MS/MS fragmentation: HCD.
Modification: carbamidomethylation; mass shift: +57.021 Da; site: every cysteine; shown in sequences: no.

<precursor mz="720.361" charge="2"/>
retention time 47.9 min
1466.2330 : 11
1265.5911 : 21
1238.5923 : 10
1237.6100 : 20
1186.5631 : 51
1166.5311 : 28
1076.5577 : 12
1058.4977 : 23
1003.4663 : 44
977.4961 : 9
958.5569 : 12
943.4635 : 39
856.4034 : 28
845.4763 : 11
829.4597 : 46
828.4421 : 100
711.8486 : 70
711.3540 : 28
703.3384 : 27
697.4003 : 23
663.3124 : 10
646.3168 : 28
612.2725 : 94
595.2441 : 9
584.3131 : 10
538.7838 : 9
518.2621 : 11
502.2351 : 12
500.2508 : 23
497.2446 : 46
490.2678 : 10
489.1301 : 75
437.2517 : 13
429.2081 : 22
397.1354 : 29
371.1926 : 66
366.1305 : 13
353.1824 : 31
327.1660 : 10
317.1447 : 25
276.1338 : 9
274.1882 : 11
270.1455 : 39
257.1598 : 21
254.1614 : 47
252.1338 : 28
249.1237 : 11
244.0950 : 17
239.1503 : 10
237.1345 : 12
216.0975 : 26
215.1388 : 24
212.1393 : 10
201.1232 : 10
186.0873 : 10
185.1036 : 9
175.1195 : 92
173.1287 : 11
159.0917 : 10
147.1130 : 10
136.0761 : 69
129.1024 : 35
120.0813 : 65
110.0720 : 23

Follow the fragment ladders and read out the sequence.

Neutral precursor mass: 1438.707 Da, from m/z 720.361 at charge 2+.

y ions: C-terminus first, starting mass water plus a proton (19.018):
y1 175.1195: +156.1017 = R
y2 274.1882: +99.0687 = V
y3 437.2517: +163.0635 = Y
y4 584.3131: +147.0614 = F
y5 697.4003: +113.0872 = L/I
y6 828.4421: +131.0418 = M
y7 943.4635: +115.0214 = D
y8 1058.4977: +115.0342 = D
y9 1186.5631: +128.0654 = Q
Between the last y ion and the whole peptide (MH+): 253.15 = maybe P + R; order not shown

The b-ion series, read from the N-terminus, with a start of 1.007 (one proton):
b2 254.1614: +253.1541 = maybe P + R; order not shown
b4 497.2446: +243.0832 = maybe D + Q, or E + N, or G + W; order not shown
b5 612.2725: +115.0279 = D
b7 856.4034: +244.1309 = maybe F + P, or L/I + M; order not shown
b8 1003.4663: +147.0629 = F
b9 1166.5311: +163.0648 = Y
b10 1265.5911: +99.0600 = V
Gap from the last b ion to MH+ - H2O: 156.11 = R

These steps get as far as <gap 253.1541>QDDMLFYVR, leaving the gaps open. L stands for leucine or isoleucine, which have the same mass.

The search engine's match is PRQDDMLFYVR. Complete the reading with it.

253.1541 = PR (calculated 253.154)
The peptide's calculated mass is 1438.703 Da.

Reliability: 99%
Interpreted peaks:
y1: 175.1195
y2: 274.1882
y3: 437.2517
y4: 584.3131
y5: 697.4003
y6: 828.4421
y7: 943.4635
y8: 1058.4977
y9: 1186.5631
b2: 254.1614
b4: 497.2446
b5: 612.2725
b7: 856.4034
b8: 1003.4663
b8++: 502.2351
b9: 1166.5311
b10: 1265.5911
y2-NH3: 257.1598
y10-NH3++: 663.3124
b2-NH3: 237.1345
b5-NH3: 595.2441
a10: 1237.6100
parent-H2O++: 711.3540
parent-NH3++: 711.8486
internal QD-CO: 216.0975
internal QD: 244.0950
immonium F: 120.0813
immonium Y: 136.0761